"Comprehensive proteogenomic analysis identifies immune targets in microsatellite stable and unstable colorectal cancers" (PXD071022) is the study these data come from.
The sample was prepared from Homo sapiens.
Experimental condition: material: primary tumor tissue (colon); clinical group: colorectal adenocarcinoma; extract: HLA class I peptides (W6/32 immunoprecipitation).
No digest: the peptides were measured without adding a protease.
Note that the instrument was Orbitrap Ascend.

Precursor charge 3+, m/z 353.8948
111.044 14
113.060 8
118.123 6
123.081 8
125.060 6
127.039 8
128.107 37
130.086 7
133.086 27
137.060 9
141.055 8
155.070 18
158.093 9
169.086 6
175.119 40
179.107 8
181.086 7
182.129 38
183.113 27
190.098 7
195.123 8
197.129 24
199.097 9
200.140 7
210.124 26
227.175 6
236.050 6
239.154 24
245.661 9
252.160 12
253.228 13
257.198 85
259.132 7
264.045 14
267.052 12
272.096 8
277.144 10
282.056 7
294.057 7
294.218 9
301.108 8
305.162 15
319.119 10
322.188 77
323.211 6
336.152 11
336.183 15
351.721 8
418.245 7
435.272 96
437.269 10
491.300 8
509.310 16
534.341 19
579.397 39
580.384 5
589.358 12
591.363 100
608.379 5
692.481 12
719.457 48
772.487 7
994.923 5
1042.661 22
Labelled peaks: 175.12: y1 | 322.19: y2 | 435.27: y3 | 534.34: y4 | 591.36: y5 | 719.46: y6 | 158.09: y1-NH3 | 305.16: y2-NH3 | 418.25: y3-NH3 | 351.72: y6-NH3++ | 210.12: b2-H2O | 323.21: b3-H2O | 509.31: b5-NH3 | 608.38: b6-NH3 | 200.14: a2
Matches:
* QVIKGVLFR: 99%
Mods: none
Molecular formula: C50H86N14O11
Calculated mass: 1058.6600 Da
Bonds covered: 6 of 8
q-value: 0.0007
Order taken from the database: Q1-I3